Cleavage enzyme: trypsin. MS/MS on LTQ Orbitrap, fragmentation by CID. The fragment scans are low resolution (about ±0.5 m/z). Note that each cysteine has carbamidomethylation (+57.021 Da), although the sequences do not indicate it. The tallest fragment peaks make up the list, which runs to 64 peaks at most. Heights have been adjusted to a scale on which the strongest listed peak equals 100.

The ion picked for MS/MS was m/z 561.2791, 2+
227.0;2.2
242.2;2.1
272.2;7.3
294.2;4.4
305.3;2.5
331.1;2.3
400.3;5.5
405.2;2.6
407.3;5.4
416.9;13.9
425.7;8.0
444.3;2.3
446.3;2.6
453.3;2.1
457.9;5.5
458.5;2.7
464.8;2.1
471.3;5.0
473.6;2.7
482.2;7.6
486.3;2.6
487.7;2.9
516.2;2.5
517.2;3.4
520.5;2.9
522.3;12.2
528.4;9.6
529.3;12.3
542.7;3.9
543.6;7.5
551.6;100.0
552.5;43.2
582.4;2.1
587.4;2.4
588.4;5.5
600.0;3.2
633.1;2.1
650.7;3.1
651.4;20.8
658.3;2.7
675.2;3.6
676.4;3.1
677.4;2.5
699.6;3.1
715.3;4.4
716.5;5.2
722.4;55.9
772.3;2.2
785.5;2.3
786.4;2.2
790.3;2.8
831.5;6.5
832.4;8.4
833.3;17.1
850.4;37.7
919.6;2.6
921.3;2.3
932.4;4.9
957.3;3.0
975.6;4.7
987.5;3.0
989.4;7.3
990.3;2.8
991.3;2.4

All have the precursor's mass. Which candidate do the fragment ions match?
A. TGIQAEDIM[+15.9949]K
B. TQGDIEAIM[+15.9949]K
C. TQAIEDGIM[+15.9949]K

A, i.e. TGIQAEDIM[+15.9949]K.

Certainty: 0.99
Peak labels:
b3	272.2
y2	294.2
b4	400.3
y3	407.3
y7-H2O++	416.9
b5-H2O	453.3
b5	471.3
y4	522.3
b6-H2O	582.4
y5	651.4
y6	722.4
y7-H2O	832.4
y7	850.4
b9	975.6